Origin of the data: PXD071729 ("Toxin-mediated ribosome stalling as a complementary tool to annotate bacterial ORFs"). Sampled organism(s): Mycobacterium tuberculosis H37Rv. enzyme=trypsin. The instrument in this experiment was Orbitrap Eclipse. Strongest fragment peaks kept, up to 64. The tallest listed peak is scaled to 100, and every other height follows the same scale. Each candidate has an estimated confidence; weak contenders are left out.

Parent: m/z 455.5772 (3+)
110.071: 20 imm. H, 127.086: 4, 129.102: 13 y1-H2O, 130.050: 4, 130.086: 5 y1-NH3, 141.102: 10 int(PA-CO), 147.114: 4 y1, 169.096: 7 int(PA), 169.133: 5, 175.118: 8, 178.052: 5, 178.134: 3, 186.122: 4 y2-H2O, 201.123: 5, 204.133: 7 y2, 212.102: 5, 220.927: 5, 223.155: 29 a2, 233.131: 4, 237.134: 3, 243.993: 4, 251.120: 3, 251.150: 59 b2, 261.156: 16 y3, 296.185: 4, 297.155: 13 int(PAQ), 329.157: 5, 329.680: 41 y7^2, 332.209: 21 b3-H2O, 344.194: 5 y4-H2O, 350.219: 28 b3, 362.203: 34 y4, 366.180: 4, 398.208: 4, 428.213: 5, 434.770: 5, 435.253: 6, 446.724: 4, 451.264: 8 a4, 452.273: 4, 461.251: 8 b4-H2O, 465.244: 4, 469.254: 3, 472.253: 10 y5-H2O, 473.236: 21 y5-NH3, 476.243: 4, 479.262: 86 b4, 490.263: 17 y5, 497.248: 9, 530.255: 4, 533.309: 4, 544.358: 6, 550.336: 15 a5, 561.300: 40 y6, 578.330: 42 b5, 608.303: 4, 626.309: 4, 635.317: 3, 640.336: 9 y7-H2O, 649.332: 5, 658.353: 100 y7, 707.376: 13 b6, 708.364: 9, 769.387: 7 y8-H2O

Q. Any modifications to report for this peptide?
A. No, nothing to report.

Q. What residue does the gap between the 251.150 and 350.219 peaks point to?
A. The residue matching the gap of 99.069 is valine (V), residue mass 99.068.

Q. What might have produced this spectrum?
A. {"HLVEVEPAQTGGK": "99%"}

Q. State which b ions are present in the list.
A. b2, b3, b4, b5 and b6.